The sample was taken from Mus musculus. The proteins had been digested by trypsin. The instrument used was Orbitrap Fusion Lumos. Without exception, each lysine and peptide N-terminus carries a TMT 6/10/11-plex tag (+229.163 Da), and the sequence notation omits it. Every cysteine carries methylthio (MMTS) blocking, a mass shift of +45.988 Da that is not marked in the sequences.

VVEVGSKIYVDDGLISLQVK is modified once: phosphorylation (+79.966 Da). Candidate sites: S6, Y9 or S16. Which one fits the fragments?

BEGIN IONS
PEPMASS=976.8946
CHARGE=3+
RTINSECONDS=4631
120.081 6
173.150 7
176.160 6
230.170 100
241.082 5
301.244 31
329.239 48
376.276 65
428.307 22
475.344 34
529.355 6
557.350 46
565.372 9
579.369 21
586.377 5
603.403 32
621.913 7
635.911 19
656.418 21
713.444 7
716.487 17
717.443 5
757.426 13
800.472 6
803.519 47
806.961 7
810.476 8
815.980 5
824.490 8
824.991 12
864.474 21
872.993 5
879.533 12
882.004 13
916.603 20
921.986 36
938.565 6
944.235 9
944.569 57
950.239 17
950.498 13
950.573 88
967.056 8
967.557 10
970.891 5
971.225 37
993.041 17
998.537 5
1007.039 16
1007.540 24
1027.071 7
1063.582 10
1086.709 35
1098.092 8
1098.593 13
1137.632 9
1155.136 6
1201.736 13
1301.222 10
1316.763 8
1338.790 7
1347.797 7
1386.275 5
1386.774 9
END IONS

ion(s): b7++ at 579.369, b8++ at 635.911 and b6 at 800.472 | fits: Y9 | does not fit: S6. The site that agrees with y5 at 803.519, b12++ at 921.986 and y8 at 1086.709 is Y9 and not S16. The modification lies on Y9, hence VVEVGSKIY[Phospho]VDDGLISLQVK.

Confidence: high
Fragment annotation: 230.170 [cleaved tag] | 301.244 [a1] | 329.239 [b1] | 376.276 [y1] | 428.307 [b2] | 475.344 [y2] | 529.355 [a3] | 557.350 [b3] | 579.369 [b7++] | 586.377 [y3-NH3] | 603.403 [y3] | 635.911 [b8++] | 656.418 [b4] | 713.444 [b5] | 716.487 [y4] | 757.426 [b9++] | 800.472 [b6] | 803.519 [y5] | 806.961 [b10++] | 864.474 [b11++] | 916.603 [y6] | 921.986 [b12++] | 944.235 [p-H3PO4+++] | 950.498 [b13++] | 970.891 [p-H2O+++] | 971.225 [p-NH3+++] | 1007.039 [b14++] | 1007.540 [b14++ iso1] | 1063.582 [b15++] | 1086.709 [y8] | 1098.092 [b16-H2O++] | 1098.593 [b16-NH3++] | 1155.136 [b17-NH3++] | 1201.736 [y9] | 1316.763 [y10]